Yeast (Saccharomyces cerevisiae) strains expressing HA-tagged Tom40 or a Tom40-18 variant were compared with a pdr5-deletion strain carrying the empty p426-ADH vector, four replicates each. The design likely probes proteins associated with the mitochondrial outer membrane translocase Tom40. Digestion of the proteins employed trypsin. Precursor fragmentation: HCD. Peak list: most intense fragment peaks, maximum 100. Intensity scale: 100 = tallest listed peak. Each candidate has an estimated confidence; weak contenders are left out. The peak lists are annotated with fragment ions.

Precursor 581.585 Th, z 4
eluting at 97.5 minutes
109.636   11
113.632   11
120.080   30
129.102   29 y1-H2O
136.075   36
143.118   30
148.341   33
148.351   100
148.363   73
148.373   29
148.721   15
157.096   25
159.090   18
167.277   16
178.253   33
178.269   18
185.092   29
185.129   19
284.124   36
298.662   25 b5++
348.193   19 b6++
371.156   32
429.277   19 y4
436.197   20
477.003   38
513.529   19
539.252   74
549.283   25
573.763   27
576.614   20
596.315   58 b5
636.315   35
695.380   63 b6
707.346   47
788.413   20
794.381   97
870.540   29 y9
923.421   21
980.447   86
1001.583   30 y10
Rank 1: LRDPNVISTINVMSLAAVGKPK (60%)